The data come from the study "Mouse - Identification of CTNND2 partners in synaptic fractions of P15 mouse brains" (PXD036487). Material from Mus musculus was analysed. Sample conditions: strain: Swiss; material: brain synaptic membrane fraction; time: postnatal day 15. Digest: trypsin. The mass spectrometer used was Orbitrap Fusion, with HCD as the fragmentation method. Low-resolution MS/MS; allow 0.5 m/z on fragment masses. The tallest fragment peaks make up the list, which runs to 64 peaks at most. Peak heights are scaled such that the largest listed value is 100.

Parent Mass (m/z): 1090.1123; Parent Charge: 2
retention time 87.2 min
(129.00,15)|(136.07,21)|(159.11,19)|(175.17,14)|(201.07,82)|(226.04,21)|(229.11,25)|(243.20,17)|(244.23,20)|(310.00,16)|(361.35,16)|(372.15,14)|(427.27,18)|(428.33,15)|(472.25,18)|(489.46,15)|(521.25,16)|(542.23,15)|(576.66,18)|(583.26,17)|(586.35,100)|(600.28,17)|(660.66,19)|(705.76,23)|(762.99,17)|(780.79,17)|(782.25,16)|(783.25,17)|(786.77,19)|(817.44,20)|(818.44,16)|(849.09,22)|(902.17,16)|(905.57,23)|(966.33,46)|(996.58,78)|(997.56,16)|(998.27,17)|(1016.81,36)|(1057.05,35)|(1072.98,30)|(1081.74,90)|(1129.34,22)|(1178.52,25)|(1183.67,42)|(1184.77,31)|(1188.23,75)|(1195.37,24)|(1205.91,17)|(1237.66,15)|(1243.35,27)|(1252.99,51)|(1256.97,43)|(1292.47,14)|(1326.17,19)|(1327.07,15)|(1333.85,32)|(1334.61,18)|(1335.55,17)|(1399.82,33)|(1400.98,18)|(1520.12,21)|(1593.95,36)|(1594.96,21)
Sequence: RISVQTPVDQLLQDGLQLR [probable]
Modified residues: none
Elemental formula: C94H163N29O30
Theoretical neutral mass: 2178.2121 Da
Stretches of unproven order: R1-P7, V8-D9, Q10-L11, L12-D14, G15-L18
Fragment assignments: 586.35 (y5), 996.58 (b9), 1183.67 (y10), 1593.95 (b14), 1333.85 (b12-NH3), 1184.77 (y10 iso1), 1594.96 (b14 iso1), 782.25 (b7), 997.56 (b9 iso1), 1237.66 (b11), 129.00 (a1), 175.17 (y1)